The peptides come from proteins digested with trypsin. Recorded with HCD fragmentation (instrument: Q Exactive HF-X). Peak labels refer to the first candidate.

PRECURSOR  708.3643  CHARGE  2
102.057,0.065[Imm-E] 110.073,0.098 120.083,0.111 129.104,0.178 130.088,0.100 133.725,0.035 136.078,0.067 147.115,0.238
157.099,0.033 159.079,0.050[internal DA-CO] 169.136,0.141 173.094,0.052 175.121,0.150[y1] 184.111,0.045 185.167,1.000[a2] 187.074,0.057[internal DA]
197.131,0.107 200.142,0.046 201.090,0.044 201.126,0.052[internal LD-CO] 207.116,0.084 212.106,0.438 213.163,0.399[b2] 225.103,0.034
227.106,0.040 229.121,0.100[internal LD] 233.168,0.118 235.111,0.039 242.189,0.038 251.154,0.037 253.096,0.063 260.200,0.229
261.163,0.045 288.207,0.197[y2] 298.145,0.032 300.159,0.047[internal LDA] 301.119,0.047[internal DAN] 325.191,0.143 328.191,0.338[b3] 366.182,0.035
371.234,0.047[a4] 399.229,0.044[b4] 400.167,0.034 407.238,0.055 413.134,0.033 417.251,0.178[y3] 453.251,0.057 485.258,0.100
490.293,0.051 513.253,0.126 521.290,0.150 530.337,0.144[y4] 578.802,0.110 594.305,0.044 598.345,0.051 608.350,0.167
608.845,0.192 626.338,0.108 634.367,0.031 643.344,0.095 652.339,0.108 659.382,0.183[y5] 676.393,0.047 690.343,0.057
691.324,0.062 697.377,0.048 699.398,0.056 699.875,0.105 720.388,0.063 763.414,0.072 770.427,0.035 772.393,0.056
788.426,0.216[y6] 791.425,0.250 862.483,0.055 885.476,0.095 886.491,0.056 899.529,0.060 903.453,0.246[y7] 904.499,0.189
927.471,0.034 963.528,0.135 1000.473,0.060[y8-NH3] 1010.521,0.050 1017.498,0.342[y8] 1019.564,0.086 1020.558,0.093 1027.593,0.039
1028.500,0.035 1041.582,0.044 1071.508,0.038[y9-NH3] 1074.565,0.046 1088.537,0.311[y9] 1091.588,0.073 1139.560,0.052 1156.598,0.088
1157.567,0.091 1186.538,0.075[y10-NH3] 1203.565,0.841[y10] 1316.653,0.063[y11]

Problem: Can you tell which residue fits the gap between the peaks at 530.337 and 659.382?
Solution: Spacing 129.045 -> glutamate (E), residue mass 129.043.

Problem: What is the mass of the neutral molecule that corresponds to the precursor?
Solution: The value is 1414.714 Da, the product of (m/z − 1.00728) and 2.

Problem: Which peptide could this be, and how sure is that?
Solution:
  VLDANDEEIELR | near certain, 99%

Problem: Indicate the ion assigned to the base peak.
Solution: That peak, m/z 185.167, is a2: the first 2 residues (VL), charge 1+, minus CO.

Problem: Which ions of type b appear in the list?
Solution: b2, b3 and b4.

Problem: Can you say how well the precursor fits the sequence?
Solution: The computed m/z is 708.3543; the error is therefore +14.2 ppm.